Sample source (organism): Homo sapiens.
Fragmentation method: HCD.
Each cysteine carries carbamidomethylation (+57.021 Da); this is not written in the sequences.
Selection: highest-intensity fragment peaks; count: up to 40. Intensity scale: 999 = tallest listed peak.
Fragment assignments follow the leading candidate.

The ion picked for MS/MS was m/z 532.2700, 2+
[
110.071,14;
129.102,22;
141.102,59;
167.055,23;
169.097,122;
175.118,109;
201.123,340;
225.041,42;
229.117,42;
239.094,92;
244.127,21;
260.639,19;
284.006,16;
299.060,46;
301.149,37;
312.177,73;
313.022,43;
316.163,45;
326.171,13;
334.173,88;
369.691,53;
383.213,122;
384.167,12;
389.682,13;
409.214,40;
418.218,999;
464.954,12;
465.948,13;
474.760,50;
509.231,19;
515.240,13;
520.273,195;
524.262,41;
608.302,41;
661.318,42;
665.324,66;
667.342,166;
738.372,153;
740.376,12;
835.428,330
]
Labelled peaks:
y7²⁺ 418.218
a2 201.123
y7 835.428
y4 520.273
y5 667.342
y6 738.372
y3 383.213
int(PA) 169.097
y1 175.118
y5²⁺ 334.173
y2 312.177
int(PA-CO) 141.102
y6²⁺ 369.691
y8²⁺ 474.760
int(PAF) 316.163
b2 229.117
int(PAFHAH) 661.318
int(PAFHA) 524.262
y4²⁺ 260.639
imm H 110.071
b3 326.171
ID: DLPAFHAHR
Reliability: 0.90
Not ruled out: none found
PTMs: none | Chemical formula: C48H70N16O12 | From protein: Cytochrome P450 2E1 (CYP2E1, P05181) | Order not fixed by the main ion series: none